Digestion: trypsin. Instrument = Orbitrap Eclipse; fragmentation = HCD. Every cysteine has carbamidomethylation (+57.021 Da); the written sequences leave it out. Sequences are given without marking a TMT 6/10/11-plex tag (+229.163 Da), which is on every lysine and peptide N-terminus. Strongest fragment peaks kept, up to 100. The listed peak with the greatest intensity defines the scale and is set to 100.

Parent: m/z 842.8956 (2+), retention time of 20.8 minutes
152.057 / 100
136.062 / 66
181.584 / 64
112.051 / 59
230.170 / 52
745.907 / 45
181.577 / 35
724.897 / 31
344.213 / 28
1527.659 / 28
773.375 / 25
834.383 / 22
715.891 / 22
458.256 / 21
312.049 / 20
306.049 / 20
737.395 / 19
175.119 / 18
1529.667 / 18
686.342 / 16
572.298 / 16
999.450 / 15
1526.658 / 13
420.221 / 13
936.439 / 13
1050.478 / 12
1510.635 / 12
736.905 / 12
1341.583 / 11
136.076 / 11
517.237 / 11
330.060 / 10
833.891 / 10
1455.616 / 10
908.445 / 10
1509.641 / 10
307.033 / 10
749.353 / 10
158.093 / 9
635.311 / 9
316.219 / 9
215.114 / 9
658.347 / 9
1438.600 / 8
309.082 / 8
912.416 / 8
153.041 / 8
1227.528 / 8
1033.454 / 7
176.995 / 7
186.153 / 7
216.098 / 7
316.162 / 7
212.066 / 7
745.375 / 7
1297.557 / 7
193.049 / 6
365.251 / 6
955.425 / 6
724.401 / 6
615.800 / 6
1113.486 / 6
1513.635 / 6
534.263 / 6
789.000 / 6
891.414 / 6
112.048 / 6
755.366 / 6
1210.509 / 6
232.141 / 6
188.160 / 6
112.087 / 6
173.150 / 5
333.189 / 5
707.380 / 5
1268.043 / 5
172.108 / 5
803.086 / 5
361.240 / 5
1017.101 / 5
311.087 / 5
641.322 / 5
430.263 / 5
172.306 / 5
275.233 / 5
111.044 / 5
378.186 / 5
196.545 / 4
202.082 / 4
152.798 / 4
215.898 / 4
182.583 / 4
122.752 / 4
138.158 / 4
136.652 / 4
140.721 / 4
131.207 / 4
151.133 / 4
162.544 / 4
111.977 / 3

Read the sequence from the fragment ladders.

Precursor m/z = 842.8956, charge = 2+, neutral mass = 1683.777 Da.

y ions, from the C-terminus, starting at water plus a proton (19.018):
y1 175.119: +156.101 = R
y2 232.141: +57.022 = G
y3 333.189: +101.048 = T
y4 420.221: +87.032 = S
y5 534.263: +114.042 = N
y6 635.311: +101.048 = T
y7 749.353: +114.042 = N
y8 912.416: +163.063 = Y
y9 999.450: +87.034 = S
y10 1113.486: +114.036 = N
y11 1227.528: +114.042 = N
y12 1341.583: +114.055 = N
Gap from the last y ion to MH+: 343.20 = N with the terminal +229.16

b ladder (N-terminus first), start = proton (1.007):
b1 344.213: +343.206 = N with the terminal +229.16
b2 458.256: +114.043 = N
b3 572.298: +114.042 = N
b4 686.342: +114.044 = N
b5 773.375: +87.033 = S
b6 936.439: +163.064 = Y
b7 1050.478: +114.039 = N

Assigned peptide NNNNSYNTNSTGR, theoretical mass 1683.776 Da.

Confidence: 99%
Explained peaks: {"175.119": "y(1)", "232.141": "y(2)", "333.189": "y(3)", "420.221": "y(4)", "534.263": "y(5)", "635.311": "y(6)", "749.353": "y(7)", "912.416": "y(8)", "999.450": "y(9)", "1113.486": "y(10)", "1227.528": "y(11)", "1341.583": "y(12)", "344.213": "b(1)", "458.256": "b(2)", "572.298": "b(3)", "686.342": "b(4)", "773.375": "b(5)", "936.439": "b(6)", "1050.478": "b(7)", "158.093": "y(1)-NH3", "215.114": "y(2)-NH3", "316.162": "y(3)-NH3", "517.237": "y(5)-NH3", "1210.509": "y(11)-NH3", "755.366": "b(5)-H2O", "1033.454": "b(7)-NH3", "316.219": "a(1)", "430.263": "a(2)", "658.347": "a(4)", "745.375": "a(5)", "908.445": "a(6)", "833.891": "p-H2O²⁺", "834.383": "p-NH3²⁺", "112.087": "imm R-NH3", "136.076": "imm Y", "230.170": "tag ion"}